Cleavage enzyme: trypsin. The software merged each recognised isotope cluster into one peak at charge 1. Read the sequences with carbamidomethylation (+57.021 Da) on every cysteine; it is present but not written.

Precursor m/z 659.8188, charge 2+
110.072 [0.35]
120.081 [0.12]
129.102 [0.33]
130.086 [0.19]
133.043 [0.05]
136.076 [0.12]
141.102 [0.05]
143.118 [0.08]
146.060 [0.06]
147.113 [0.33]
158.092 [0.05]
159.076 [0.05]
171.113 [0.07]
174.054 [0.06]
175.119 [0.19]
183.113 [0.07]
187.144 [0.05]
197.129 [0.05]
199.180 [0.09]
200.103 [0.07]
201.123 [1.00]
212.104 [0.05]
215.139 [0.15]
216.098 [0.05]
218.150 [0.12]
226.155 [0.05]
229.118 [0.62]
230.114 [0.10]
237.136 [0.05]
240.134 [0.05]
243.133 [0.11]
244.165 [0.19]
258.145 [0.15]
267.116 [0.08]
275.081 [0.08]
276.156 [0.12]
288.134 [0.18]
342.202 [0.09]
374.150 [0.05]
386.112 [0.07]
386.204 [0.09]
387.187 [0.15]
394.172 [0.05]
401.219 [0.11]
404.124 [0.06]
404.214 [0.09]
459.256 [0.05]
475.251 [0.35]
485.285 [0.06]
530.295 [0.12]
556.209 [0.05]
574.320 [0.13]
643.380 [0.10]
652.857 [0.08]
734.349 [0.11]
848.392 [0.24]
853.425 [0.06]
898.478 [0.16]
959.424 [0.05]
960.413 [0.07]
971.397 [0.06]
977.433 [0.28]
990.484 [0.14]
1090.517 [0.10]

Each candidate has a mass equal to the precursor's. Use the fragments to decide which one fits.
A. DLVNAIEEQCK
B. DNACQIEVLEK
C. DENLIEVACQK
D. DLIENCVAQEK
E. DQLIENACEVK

Final answer: D, DLIENCVAQEK. Compare the matched b and y ions: 3 for A, 2 for B, 2 for C, 11 for D and 1 for E.

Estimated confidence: very high
Assigned peaks: y1-18 (129.10), y1-17 (130.09), imm. C(cam) (133.04), internal-VA-28 (143.12), y1 (147.11), internal-VA (171.11), internal-AQ (200.10), a2 (201.12), internal-IE-28 (215.14), b2 (229.12), internal-IE (243.13), y2-18 (258.15), internal-NC (275.08), y2 (276.16), b3 (342.20), internal-NCV (374.15), internal-ENC-18 (386.11), y3-18 (386.20), y3-17 (387.19), internal-ENC (404.12), y3 (404.21), y4 (475.25), y5 (574.32), y6 (734.35), y7 (848.39), y8-18 (959.42), y8-17 (960.41), y8 (977.43), y9 (1090.52)